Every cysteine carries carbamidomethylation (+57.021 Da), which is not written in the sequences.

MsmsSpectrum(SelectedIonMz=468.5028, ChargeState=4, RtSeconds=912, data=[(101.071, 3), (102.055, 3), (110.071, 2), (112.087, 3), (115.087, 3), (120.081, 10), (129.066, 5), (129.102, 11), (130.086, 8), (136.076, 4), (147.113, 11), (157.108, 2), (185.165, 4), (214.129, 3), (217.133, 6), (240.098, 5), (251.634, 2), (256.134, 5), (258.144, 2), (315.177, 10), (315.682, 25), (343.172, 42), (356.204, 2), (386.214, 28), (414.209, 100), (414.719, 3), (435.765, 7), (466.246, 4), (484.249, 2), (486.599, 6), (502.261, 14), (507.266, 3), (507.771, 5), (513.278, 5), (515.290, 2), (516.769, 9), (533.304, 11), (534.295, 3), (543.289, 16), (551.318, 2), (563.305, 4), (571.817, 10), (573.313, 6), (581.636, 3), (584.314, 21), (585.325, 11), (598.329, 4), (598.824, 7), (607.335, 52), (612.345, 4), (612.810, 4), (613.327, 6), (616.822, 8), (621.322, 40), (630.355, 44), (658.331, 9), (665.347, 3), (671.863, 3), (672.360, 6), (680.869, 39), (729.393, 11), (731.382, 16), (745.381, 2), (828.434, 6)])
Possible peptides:
- RGEAPFAQRIDPTREK	very high
Modifications: none
Chemical formula: C80H131N27O25
Theoretical neutral mass: 1869.9809 Da
Error: +0.6 ppm
Protein's organism: Homo sapiens
Assigned peaks: 147.113: y1, 533.304: y4, 630.355: y5, 315.682: y5 2+, 745.381: y6, 571.817: y9 2+, 607.335: y10 2+, 680.869: y11 2+, 729.393: y12 2+, 486.599: y12 3+, 214.129: b2, 343.172: b3, 414.209: b4, 256.134: b5 2+, 658.331: b6, 507.266: b9 2+, 621.322: b11 2+, 129.102: y1-H2O, 130.086: y1-NH3, 258.144: y2-H2O, 515.290: y4-H2O, 612.345: y5-H2O, 613.327: y5-NH3, 563.305: y9-NH3 2+, 598.329: y10-H2O 2+, 598.824: y10-NH3 2+, 671.863: y11-H2O 2+, 672.360: y11-NH3 2+, 612.810: b11-NH3 2+, 315.177: a3, 386.214: a4, 356.204: int AQR, 484.249: int PTRE, 513.278: int QRID, 101.071: Q immonium, 102.055: E immonium, 112.087: R-NH3 immonium, 120.081: F immonium

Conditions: The sample was sourced from Homo sapiens. The sample: method: Q Exactive, LC-MS/MS. enzyme=trypsin. Fragmentation = HCD.